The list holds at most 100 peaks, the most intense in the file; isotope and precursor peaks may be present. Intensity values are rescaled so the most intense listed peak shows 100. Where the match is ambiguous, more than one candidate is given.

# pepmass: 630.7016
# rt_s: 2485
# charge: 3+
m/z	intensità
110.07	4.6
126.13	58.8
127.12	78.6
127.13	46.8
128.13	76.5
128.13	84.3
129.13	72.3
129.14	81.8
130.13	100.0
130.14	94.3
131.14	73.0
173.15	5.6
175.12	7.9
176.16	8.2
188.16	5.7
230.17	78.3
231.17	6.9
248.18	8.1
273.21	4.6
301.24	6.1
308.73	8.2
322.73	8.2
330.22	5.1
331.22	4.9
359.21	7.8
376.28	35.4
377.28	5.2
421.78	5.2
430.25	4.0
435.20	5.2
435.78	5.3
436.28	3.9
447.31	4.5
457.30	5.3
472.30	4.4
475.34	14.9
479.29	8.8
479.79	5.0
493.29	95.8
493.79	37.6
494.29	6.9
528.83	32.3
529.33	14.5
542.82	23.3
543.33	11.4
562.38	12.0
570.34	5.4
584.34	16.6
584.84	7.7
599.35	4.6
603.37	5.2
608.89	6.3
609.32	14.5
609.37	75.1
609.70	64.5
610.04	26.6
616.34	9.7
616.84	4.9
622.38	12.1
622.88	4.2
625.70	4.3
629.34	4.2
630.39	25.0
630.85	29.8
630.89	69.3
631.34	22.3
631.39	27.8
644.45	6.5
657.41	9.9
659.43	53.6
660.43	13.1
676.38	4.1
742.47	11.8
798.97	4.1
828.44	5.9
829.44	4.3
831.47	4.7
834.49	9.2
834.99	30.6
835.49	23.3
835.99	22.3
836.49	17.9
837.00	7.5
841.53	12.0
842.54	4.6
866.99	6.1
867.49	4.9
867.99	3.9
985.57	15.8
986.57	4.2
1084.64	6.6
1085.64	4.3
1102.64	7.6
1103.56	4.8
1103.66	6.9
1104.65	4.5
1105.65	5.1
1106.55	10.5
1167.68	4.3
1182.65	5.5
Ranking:
* (tmt)-GK(tmt)PEDVM(ox)PSVK(tmt) - 0.99
Monoisotopic mass: 1889.0901 Da
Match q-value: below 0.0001
Labelled peaks:
reporter ion 126.13
reporter ion 127.12
reporter ion 127.13
reporter ion 128.13
reporter ion 128.13
reporter ion 129.13
reporter ion 129.14
reporter ion 130.13
reporter ion 130.14
reporter ion 131.14
tag ion 230.17
tag ion 13C 231.17
b2++ 322.73
y4++ 330.22
y1+ 376.28
y1+ 13C 377.28
b4++ 435.78
b4++ 13C 436.28
y2+ 475.34
b5++ 493.29
b5++ 13C 493.79
b5++ 13C2 494.29
b6++ 542.82
b6++ 13C 543.33
y3+ 562.38
precursor-CH4SO+++ 609.37
precursor-CH4SO+++ 13C 609.70
precursor-CH4SO+++ 13C2 610.04
b7++ 616.34
b7++ 13C 616.84
b2+ 644.45
y4+ 659.43
y4+ 13C 660.43
y5-CH4SO+ 742.47
y6-CH4SO+ 841.53
y6-CH4SO+ 13C 842.54
b5+ 985.57
b5+ 13C 986.57
b6+ 1084.64
b6+ 13C 1085.64
b7-CH4SO+ 1167.68
y9-CH4SO+ 1182.65

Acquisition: Sample: Equus caballus. Sample details: strain: Warmblood; material: gluteus medius muscle; mixed groups: myofibrillar myopathy and control horses in one TMT10 set; extract: RIPA buffer protein extract, tryptic peptides. Proteins were subjected to digestion with trypsin. Instrument | Q Exactive HF.